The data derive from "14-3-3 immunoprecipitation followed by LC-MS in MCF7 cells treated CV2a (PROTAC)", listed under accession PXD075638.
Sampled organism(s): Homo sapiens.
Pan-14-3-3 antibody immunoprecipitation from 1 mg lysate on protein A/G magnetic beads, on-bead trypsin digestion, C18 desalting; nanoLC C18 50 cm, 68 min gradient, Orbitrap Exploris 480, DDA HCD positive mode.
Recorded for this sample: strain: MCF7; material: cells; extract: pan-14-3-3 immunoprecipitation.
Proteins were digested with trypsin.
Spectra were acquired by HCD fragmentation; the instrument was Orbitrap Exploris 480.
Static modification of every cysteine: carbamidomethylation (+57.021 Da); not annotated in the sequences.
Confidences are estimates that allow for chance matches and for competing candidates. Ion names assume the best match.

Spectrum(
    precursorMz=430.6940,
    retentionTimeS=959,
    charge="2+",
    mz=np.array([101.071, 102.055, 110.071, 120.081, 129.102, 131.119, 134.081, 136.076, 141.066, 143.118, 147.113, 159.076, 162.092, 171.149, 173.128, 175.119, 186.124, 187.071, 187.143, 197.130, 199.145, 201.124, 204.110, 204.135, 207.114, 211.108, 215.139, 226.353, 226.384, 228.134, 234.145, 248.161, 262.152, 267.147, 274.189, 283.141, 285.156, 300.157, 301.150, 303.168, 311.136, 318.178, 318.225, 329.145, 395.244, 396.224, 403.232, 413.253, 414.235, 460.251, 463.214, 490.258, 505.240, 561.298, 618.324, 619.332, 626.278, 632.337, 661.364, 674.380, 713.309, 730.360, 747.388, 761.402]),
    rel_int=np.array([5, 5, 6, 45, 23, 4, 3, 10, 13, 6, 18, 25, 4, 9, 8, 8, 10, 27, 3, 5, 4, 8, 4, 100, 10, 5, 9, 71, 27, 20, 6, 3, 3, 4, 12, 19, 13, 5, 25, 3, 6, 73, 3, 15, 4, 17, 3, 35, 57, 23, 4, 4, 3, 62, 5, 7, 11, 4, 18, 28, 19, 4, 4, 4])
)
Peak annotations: y1+ = 147.113; y2+ = 234.145; y4+ = 463.214; y5+ = 626.278; y6+ = 713.309; y1-H2O+ = 129.102; a2+ = 207.114; F immonium = 120.081; Y immonium = 136.076
First choice: FSYNDSK
Confidence in the match: 90%
Mods: none; Precursor error: +2.6 ppm; From protein: LIM domain only protein 7 (LMO7, Q8WWI1); Position in protein: 1096-1102; Stretches of unproven order: N4-D5